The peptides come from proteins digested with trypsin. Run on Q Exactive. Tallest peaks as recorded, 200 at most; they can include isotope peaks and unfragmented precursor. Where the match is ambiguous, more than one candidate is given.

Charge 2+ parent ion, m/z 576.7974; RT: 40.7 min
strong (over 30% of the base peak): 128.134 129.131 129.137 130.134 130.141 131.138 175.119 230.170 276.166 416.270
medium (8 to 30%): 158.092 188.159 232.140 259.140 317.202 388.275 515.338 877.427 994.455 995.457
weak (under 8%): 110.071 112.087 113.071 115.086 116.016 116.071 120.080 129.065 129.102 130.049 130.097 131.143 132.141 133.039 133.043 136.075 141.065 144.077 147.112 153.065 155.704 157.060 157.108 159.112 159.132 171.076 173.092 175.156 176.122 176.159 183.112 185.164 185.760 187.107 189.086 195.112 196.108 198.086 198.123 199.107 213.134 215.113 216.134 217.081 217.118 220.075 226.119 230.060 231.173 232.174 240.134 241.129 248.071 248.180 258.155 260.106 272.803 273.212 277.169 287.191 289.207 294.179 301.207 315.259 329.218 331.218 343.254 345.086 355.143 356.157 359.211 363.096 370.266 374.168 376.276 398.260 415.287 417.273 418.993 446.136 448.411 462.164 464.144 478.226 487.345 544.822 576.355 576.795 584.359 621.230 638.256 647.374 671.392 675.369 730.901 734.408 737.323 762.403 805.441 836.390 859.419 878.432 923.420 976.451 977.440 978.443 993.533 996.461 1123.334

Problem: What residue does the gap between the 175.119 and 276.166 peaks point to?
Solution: For a gap of 101.047, the match is threonine (T), with residue mass 101.048.

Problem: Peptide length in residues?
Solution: A total of 8 residues.

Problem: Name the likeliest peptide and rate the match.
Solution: [TMT6plex]-SVVC[Carbamidomethyl]SDTR (prob. 99%)

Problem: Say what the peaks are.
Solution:
- 276.166: y2
- 131.138: tag reporter
- 130.141: tag reporter
- 130.134: tag reporter
- 129.131: tag reporter
- 129.137: tag reporter
- 230.170: tag ion
- 128.134: tag reporter
- 416.270: b2
- 175.119: y1
- 317.202: b1
- 515.338: b3
- 877.427: b6
- 388.275: a2
- 158.092: y1-NH3
- 259.140: y2-NH3
- 112.087: imm R-NH3
- 289.207: a1
- 133.043: imm C(cam)
- 675.369: b4
- 647.374: a4
- 576.795: parent++
- 487.345: a3
- 231.173: tag ion isotope
- 131.143: tag reporter
- 258.155: y2-H2O
- 621.230: y5-NH3
- 638.256: y5
- 398.260: b2-H2O
- 762.403: b5
- 363.096: internal C[Carbamidomethyl]SD
- 836.390: y7
- 345.086: internal C[Carbamidomethyl]SD-H2O
- 260.106: internal VC[Carbamidomethyl]
- 737.323: y6
- 277.169: y2 isotope
- 132.141: tag reporter isotope
- 859.419: b6-H2O
- 464.144: internal C[Carbamidomethyl]SDT
- 248.071: internal C[Carbamidomethyl]S
- 157.108: y1-H2O
- 217.081: internal DT
- 878.432: b6 isotope
- 734.408: a5
- 374.168: y3-NH3
- 220.075: internal C[Carbamidomethyl]S-CO
- 417.273: b2 isotope
- 462.164: internal VC[Carbamidomethyl]SD
- 232.174: tag ion 2nd isotope
- 478.226: y4
- 189.086: internal DT-CO
- 230.060: internal C[Carbamidomethyl]S-H2O
- 176.122: y1 isotope

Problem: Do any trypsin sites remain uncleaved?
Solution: No.

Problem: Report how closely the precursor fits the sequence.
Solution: The calculated m/z equals 576.7977; accordingly, the error equals -0.4 ppm.

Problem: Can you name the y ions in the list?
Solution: y1, y2, y4, y5, y6 and y7.